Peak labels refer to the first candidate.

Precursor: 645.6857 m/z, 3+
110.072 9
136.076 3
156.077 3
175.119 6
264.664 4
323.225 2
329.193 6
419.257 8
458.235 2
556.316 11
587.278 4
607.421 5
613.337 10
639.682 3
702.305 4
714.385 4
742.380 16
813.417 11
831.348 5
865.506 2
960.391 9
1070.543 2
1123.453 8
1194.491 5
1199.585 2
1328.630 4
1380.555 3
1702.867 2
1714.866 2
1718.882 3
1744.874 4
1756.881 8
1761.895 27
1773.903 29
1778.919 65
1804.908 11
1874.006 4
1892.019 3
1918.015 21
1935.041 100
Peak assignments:
- y1 +R, 175.119
- y2 +K[+304.2071], 607.421
- y4 +EE, 865.506
- b6, 1070.543
- b7 +E, 1199.585
- b8 +E, 1328.630
- precursor-H2O+++, 639.682
- precursor, 1935.041
- immonium Y, 136.076
Putative peptide: [+304.2071]-REYTSEEEK[+304.2071]R
Estimated confidence: strong
Elemental formula: C70[13C]14H137N19[15N]4O28 | Calculated mass: 1934.0354 Da | Mass error: -0.1 ppm | Bond coverage: 4 of 9 | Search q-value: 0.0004 | Neutral mass: 1934.035 Da | Residues the ladder does not order: R1-E6

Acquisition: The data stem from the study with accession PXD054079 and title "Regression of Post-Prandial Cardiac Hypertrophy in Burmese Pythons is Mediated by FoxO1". The sample was obtained from Python bivittatus. Experimental condition: material: heart ventricle tissue; mixed: pooled feeding timepoints (TMT multiplex). Enzyme: trypsin. MS/MS acquired on Q Exactive HF-X. The peak lists were processed by MaxQuant, which moves fragments of known charge to their 1+ m/z.